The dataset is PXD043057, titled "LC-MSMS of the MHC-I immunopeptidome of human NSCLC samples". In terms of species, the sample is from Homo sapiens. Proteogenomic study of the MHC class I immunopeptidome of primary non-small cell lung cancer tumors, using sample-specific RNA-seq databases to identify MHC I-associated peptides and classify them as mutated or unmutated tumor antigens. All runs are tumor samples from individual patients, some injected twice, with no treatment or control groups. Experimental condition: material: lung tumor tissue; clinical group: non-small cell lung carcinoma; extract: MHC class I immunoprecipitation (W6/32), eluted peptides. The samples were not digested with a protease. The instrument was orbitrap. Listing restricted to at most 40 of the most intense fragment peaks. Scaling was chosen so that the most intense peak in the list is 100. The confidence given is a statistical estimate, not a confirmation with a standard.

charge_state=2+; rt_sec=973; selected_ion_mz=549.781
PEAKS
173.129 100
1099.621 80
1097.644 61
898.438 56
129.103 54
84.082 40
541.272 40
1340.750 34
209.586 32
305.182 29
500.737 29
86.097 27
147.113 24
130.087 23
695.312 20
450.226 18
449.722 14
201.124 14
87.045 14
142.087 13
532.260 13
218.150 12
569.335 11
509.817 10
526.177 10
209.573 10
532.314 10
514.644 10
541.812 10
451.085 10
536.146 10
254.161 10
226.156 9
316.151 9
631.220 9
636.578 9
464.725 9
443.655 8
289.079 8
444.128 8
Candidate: SLDNHQVSAK [high]
Modified residues: none | Chemical formula: C45H75N15O17 | Monoisotopic mass: 1097.5465 Da | Matched intensity: 52% | Bonds covered: 7 of 9 | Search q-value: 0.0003 | Protein: Pre-mRNA-processing factor 17 (CDC40, O60508) | Protein's organism: Homo sapiens | Observed mass: 1097.547 Da | Order not shown by the fragments: S1-L2, N4-H5
Fragment annotation: 147.113 -> y1 +K; 218.150 -> y2 +A; 305.182 -> y3 +S; 532.314 -> y5 +QV; 898.438 -> y8 +DNH; 449.722 -> y8^2+; 201.124 -> b2 +SL; 316.151 -> b3 +D; 695.312 -> b6 +NHQ; 129.103 -> y1-H2O; 130.087 -> y1-NH3; 173.129 -> a2; 541.272 -> p-NH3^2+; 84.082 -> immonium K-NH3; 86.097 -> immonium L/I